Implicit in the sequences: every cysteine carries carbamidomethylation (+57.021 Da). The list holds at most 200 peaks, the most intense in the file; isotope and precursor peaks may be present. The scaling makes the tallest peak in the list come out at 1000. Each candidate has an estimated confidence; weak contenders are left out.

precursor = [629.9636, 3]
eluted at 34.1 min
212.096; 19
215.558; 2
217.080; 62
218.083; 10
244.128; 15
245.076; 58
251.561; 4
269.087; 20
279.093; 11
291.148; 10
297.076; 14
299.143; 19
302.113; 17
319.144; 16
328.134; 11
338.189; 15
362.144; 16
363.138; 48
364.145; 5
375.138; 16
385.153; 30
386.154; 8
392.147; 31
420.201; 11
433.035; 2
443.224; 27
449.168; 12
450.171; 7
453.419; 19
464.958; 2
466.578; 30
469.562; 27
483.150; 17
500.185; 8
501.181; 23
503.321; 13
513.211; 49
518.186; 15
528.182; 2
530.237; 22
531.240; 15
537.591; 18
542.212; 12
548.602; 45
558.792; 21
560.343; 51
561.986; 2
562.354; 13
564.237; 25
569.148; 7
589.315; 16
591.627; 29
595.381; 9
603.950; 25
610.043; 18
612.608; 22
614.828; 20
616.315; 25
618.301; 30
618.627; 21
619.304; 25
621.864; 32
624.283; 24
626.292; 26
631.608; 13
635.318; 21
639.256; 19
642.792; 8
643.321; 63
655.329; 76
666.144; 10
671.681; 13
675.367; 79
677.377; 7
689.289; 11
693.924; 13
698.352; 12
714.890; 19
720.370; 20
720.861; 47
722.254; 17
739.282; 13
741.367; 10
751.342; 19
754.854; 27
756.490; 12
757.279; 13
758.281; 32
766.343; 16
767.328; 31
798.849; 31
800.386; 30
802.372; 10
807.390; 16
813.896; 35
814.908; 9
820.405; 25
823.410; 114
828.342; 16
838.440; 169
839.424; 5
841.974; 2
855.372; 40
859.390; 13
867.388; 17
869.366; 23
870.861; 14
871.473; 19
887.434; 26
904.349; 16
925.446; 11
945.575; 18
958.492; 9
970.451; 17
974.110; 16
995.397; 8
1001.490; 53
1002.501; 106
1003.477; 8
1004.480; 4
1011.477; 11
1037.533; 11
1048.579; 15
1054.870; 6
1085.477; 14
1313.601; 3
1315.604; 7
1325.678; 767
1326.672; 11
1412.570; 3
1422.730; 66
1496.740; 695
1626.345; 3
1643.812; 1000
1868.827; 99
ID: DEFGNPNIYYDGLDKK
Est. probability: 99%
Close rivals: none in contention
Explained intensity: 58% | Cleavages seen: 10 of 15 | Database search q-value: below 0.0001
Peak labels: 503.321 [y4], 560.343 [y5], 675.367 [y6], 338.189 [y6++], 838.440 [y7], 1001.490 [y8], 1325.678 [y11], 720.370 [y12++], 1496.740 [y13], 1643.812 [y14], 591.627 [y15+++], 245.076 [b2], 392.147 [b3], 449.168 [b4], 813.896 [y14-NH3++], 757.279 [b7-NH3], 217.080 [a2], 624.283 [precursor-NH3+++], 244.128 [int DK], 319.144 [int FGN], 766.343 [int PNIYYD], 218.083 [a2 isotope], 450.171 [b4 isotope], 1326.672 [y11 isotope]

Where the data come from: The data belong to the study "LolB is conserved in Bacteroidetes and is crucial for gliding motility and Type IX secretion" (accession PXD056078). Sample from Flavobacterium johnsoniae. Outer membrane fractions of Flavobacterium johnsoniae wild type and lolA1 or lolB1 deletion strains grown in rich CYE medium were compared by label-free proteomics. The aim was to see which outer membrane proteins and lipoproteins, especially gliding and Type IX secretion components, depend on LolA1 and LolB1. Proteins were proteolysed with trypsin. Which instrument? timsTOF Pro.